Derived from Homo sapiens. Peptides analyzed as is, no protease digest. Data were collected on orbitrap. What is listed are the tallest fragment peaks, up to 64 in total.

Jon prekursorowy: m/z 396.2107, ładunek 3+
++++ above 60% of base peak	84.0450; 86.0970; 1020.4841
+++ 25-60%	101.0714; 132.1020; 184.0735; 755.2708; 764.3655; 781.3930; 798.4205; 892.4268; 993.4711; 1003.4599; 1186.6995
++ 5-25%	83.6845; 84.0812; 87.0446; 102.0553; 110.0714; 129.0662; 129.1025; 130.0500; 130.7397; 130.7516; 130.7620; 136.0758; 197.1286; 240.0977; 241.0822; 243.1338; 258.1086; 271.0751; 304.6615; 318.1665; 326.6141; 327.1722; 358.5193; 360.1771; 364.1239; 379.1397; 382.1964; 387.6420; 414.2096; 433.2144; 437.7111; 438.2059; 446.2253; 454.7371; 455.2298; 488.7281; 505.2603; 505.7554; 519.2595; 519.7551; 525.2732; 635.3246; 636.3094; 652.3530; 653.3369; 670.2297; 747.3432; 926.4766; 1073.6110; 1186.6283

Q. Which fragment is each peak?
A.
132.1020 → y1
258.1086 → b2
414.2096 → b3
798.4205 → b6
926.4766 → b7
243.1338 → y2-H2O
240.0977 → b2-H2O
241.0822 → b2-NH3
525.2732 → b4-NH3
652.3530 → b5-H2O
653.3369 → b5-NH3
327.1722 → b5-NH3^2
781.3930 → b6-NH3
454.7371 → b7-H2O^2
455.2298 → b7-NH3^2
519.2595 → b8-H2O^2
519.7551 → b8-NH3^2
101.0714 → a1
84.0450 → immonium E-H2O
84.0812 → immonium K-NH3
86.0970 → immonium L/I
102.0553 → immonium E

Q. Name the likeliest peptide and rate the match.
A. QERKQQQEL (firm)

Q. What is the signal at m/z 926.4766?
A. m/z 926.4766, ion b7, the first 7 residues (QERKQQQ), charge 1+.

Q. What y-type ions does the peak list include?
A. y1.

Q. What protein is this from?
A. Ribosomal RNA processing protein 36 homolog (RRP36, Q96EU6), residues 183 to 191.

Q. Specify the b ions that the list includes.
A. b2, b3, b6 and b7.